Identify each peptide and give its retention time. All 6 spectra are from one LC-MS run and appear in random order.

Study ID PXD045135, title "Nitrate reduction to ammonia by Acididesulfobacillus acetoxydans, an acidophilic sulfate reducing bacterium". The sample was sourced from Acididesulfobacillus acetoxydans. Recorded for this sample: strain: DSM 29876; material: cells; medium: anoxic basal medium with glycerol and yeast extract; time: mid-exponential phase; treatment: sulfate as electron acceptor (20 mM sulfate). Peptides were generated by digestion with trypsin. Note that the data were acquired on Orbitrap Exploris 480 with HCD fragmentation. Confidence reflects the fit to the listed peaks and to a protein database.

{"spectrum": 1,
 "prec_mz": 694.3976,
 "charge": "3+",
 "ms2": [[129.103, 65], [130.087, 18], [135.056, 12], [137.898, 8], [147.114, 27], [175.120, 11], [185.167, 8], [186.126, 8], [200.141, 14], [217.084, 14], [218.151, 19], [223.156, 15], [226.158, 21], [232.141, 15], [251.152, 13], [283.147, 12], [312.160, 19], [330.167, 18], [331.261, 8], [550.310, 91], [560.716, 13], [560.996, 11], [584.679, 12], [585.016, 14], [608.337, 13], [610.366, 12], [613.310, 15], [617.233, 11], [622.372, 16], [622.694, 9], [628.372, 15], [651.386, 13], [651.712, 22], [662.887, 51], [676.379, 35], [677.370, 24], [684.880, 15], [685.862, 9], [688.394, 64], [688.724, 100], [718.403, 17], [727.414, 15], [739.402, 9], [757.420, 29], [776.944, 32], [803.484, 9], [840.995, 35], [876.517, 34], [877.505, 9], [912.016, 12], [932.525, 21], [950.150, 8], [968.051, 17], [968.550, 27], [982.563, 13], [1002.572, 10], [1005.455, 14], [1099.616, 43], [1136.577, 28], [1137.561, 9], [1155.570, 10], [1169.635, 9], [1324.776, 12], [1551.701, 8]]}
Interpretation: ESIAKVEPKPAEVRESIAK (firm)
Annotation: 129.103 -> y1-H2O+ | 130.087 -> y1-NH3+ | 147.114 -> y1+ | 200.141 -> y2-H2O+ | 217.084 -> b2+ | 218.151 -> y2+ | 226.158 -> PK internal | 312.160 -> b3-H2O+ | 330.167 -> b3+ | 550.310 -> y10++ | 584.679 -> y16+++ | 585.016 -> y16+++ 13C | 610.366 -> b6-H2O+ | 622.372 -> y17+++ | 628.372 -> b6+ | 651.386 -> y18+++ | 662.887 -> y12++ | 688.394 -> precursor-H2O+++ | 688.724 -> precursor-NH3+++ | 718.403 -> y13-H2O++ | 727.414 -> y13++ | 739.402 -> b7-H2O+ | 757.420 -> b7+ | 776.944 -> y14++ | 840.995 -> y15++ | 876.517 -> y16++ | 932.525 -> b17++ | 968.051 -> y18-NH3++ | 968.550 -> y18-NH3++ 13C | 982.563 -> b9+ | 1002.572 -> y9+ | 1099.616 -> y10+ | 1324.776 -> y12+
Elution time: 13.4 minutes

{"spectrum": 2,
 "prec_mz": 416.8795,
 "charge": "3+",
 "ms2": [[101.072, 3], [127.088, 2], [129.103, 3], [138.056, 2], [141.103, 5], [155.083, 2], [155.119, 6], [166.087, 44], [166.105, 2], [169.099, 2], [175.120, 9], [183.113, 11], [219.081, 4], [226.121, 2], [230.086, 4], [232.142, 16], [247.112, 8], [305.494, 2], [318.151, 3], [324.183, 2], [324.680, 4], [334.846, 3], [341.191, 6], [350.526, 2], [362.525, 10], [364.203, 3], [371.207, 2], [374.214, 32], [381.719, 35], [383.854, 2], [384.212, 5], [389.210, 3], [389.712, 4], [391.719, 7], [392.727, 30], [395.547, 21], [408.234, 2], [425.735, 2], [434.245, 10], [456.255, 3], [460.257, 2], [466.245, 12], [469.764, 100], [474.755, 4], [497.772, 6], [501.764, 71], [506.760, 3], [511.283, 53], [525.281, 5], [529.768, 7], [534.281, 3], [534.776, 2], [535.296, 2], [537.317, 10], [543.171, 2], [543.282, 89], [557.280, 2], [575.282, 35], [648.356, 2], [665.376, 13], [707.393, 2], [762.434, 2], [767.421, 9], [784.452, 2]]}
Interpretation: VM[Oxidation]AM[Oxidation]PARVEGR (firm)
Annotation: 175.120 -> y1+ | 183.113 -> b2-CH4SO+ | 232.142 -> y2+ | 247.112 -> b2+ | 318.151 -> b3+ | 334.846 -> y9+++ | 383.854 -> y10+++ | 384.212 -> y7-NH3++ | 392.727 -> y7++ | 395.547 -> precursor-CH4SO+++ | 434.245 -> y8-CH4SO++ | 460.257 -> y4+ | 466.245 -> y8++ | 469.764 -> y9-CH4SO++ | 501.764 -> y9++ | 543.282 -> y10-CH4SO++ | 575.282 -> y10++ | 767.421 -> y7-NH3+ | 784.452 -> y7+
Elution time: 5.3 minutes

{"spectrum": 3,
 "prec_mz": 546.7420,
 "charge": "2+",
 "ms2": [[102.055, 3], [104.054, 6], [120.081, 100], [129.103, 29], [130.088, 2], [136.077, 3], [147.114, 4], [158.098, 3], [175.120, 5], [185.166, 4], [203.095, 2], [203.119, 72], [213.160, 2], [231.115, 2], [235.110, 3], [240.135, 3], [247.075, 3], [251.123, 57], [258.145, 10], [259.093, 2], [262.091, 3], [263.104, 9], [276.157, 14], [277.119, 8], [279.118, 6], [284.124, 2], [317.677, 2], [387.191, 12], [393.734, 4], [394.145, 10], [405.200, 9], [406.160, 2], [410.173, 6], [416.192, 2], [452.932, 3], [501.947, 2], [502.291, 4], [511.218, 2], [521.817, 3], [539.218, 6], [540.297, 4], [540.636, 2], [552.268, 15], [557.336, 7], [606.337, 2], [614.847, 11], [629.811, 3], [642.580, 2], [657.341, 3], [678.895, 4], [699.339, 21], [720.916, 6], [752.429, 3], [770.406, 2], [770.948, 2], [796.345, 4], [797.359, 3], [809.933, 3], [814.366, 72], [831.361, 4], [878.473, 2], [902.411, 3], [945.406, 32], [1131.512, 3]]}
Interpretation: FMDFFEEK (firm)
Annotation: 102.055 -> immonium E | 104.054 -> immonium M | 120.081 -> immonium F | 129.103 -> y1-H2O+ | 130.088 -> y1-NH3+ | 147.114 -> y1+ | 235.110 -> DF-CO internal | 247.075 -> MD internal | 251.123 -> a2+ | 258.145 -> y2-H2O+ | 259.093 -> EE internal | 263.104 -> DF internal | 276.157 -> y2+ | 277.119 -> FE internal | 279.118 -> b2+ | 387.191 -> y3-H2O+ | 394.145 -> b3+ | 405.200 -> y3+ | 406.160 -> FEE internal | 410.173 -> DFF internal | 539.218 -> DFFE internal | 552.268 -> y4+ | 699.339 -> y5+ | 814.366 -> y6+ | 945.406 -> y7+
Elution time: 33.3 minutes

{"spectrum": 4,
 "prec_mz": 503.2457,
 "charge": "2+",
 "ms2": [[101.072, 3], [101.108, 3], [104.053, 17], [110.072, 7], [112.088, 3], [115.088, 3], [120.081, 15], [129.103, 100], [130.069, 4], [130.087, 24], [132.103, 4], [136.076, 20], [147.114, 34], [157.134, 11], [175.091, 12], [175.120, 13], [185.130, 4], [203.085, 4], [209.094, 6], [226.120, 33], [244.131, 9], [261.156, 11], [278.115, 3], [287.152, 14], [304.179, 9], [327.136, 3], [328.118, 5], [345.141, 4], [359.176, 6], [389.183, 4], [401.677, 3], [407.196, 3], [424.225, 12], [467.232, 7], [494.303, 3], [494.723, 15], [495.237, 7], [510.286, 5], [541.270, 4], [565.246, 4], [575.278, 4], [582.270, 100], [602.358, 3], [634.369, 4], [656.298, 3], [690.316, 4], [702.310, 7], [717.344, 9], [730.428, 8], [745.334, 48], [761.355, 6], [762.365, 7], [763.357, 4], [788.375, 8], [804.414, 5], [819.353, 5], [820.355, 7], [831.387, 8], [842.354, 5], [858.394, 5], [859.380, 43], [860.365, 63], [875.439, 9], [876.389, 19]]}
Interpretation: FRYDYNK (firm)
Annotation: 101.108 -> immonium K | 112.088 -> immonium R-NH3 | 120.081 -> immonium F | 129.103 -> y1-H2O+ | 130.087 -> y1-NH3+ | 136.076 -> immonium Y | 147.114 -> y1+ | 244.131 -> y2-NH3+ | 261.156 -> y2+ | 278.115 -> YN internal | 287.152 -> b2-NH3+ | 304.179 -> b2+ | 407.196 -> y3-NH3+ | 424.225 -> y3+ | 565.246 -> b4-NH3+ | 582.270 -> b4+ | 702.310 -> y5+ | 717.344 -> a5+ | 745.334 -> b5+ | 831.387 -> a6+ | 842.354 -> b6-NH3+ | 859.380 -> b6+
Elution time: 11.5 minutes

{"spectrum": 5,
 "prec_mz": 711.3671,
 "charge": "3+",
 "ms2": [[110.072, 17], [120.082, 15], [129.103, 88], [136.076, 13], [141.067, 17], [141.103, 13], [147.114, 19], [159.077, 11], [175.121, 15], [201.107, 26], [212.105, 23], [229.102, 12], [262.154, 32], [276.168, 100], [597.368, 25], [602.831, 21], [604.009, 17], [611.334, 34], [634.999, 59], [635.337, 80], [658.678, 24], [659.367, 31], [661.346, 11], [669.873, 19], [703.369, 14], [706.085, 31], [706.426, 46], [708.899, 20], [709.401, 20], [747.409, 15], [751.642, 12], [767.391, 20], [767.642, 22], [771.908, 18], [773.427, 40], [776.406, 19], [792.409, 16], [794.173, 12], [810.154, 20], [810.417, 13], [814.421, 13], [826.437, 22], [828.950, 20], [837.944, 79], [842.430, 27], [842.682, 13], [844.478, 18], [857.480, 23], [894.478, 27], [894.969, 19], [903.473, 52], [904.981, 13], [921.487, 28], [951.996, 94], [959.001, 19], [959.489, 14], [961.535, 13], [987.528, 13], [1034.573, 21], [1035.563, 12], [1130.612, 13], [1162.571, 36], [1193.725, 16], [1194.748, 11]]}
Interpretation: ASAPMEEVLAGRGPIYVDTR (firm)
Annotation: 136.076 -> immonium Y | 141.067 -> b2-H2O+ | 159.077 -> b2+ | 175.121 -> y1+ | 212.105 -> b3-H2O+ | 276.168 -> y2+ | 602.831 -> y11++ | 634.999 -> y17+++ | 635.337 -> y17+++ 13C | 658.678 -> y18+++ | 659.367 -> y12++ | 708.899 -> y13++ | 709.401 -> y13++ 13C | 773.427 -> y14++ | 828.950 -> y15-H2O++ | 837.944 -> y15++ | 894.478 -> y16-H2O++ | 894.969 -> y16-NH3++ | 903.473 -> y16++ | 951.996 -> y17++ | 987.528 -> y18++
Elution time: 29.1 minutes

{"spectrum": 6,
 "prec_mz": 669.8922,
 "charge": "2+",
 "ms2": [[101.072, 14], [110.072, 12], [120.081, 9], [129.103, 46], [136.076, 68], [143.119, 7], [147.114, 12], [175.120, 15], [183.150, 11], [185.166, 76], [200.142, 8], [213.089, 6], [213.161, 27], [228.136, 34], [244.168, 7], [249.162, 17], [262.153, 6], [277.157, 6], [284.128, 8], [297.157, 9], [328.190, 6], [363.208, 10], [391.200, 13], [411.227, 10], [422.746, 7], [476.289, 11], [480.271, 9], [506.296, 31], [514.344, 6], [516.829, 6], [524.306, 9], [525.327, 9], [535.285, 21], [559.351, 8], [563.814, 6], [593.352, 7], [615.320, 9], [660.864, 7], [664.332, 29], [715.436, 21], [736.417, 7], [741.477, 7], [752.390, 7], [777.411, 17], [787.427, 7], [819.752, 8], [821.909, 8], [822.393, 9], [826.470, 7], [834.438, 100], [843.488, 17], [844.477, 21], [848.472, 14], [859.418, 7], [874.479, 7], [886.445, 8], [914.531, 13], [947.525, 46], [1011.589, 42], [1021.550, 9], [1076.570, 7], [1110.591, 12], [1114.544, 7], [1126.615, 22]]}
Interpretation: LVDPAQGVVAELK (firm)
Annotation: 101.072 -> immonium Q | 129.103 -> y1-H2O+ | 147.114 -> y1+ | 185.166 -> a2+ | 213.161 -> b2+ | 284.128 -> DPA internal | 297.157 -> PAQ internal | 328.190 -> b3+ | 506.296 -> y10++ | 559.351 -> y5+ | 563.814 -> y11++ | 664.332 -> b7-NH3+ | 715.436 -> y7+ | 826.470 -> y8-NH3+ | 843.488 -> y8+ | 914.531 -> y9+ | 1011.589 -> y10+ | 1126.615 -> y11+
Elution time: 29.1 minutes